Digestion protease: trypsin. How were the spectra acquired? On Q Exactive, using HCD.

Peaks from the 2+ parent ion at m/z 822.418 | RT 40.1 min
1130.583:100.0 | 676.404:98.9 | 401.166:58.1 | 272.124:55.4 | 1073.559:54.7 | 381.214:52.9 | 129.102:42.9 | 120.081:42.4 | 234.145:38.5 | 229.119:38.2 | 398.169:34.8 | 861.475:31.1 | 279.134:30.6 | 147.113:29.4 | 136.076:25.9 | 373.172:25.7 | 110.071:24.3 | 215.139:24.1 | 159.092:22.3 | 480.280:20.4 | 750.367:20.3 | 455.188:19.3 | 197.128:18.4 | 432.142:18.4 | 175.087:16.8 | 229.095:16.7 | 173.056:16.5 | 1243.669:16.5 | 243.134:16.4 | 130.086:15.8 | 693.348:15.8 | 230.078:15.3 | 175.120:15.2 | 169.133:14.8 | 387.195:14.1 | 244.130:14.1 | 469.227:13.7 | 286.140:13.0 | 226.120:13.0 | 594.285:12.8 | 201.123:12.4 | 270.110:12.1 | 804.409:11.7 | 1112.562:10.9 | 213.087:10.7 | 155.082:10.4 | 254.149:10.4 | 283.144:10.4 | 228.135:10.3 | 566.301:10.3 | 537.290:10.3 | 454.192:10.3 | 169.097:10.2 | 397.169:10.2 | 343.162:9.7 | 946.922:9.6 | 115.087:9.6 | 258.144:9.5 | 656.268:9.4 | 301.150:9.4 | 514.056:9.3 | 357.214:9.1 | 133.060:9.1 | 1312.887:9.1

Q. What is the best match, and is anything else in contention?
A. GDVELGPDGQPVVFSK
Probability: 0.99
Could also be: none found

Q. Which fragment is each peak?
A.
120.081,imm(F)
129.102,y1-H2O
130.086,y1-NH3
147.113,y1
155.082,internal GP
169.133,internal PV-CO
173.056,b2
197.128,internal PV
201.123,internal VE-CO
213.087,internal PD
215.139,internal EL-CO
226.120,internal QP
229.119,internal VE
234.145,y2
243.134,internal EL
244.130,a3
270.110,internal GPD
272.124,b3
373.172,a4
381.214,y3
398.169,internal PDGQ
401.166,b4
480.280,y4
537.290,y10^2
594.285,internal PDGQPV
676.404,y6
861.475,y8
1073.559,y10
1112.562,y11-H2O
1130.583,y11
1243.669,y12

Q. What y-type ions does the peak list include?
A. y1, y2, y3, y4, y6, y8, y10, y11 and y12.

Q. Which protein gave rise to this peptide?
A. Nucleolar protein 58 (BJF96_g482, A0A2J8EIN3), residues 587 to 602.

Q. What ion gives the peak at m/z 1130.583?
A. The signal at m/z 1130.583 is annotated y11: the last 11 residues (GPDGQPVVFSK), charge 1+.